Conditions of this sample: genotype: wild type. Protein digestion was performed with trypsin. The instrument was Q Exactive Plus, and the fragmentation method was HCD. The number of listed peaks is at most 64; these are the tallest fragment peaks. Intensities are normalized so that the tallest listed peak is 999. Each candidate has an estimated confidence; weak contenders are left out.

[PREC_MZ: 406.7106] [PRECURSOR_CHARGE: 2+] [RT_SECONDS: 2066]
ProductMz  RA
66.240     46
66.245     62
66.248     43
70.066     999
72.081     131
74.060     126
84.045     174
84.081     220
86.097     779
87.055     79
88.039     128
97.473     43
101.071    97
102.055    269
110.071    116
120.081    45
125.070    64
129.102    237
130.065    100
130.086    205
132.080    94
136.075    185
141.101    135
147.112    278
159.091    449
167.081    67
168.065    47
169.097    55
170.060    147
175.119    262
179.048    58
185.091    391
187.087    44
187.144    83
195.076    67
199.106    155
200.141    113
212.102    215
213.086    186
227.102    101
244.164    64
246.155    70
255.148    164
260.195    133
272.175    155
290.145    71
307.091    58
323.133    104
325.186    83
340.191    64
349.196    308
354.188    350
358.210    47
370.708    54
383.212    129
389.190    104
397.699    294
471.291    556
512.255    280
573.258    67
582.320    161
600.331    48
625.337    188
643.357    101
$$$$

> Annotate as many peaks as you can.
147.112 y1 | 260.195 y2 | 471.291 y4 | 600.331 y5 | 349.196 y6^2 | 213.086 b2 | 129.102 y1-18 | 130.086 y1-17 | 582.320 y5-18 | 340.191 y6-18^2 | 195.076 b2-18 | 88.039 a1 | 185.091 a2 | 199.106 internal PE-28 | 212.102 internal PN | 227.102 internal PE | 325.186 internal PNI | 70.066 imm P | 84.045 imm E-18 | 84.081 imm K-17 | 86.097 imm L/I | 87.055 imm N | 102.055 imm E

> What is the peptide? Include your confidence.
DPEPNIK
Certainty: 0.99
Lower-ranked matches: none close

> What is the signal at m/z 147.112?
m/z 147.112 = y1; the last residue (K), charge 1+.

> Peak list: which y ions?
y1, y2, y4, y5 and y6.

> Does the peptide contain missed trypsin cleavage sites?
No missed cleavages.

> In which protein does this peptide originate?
Microtubule-associated protein 1B (Map1b, P14873), residues 367 to 373.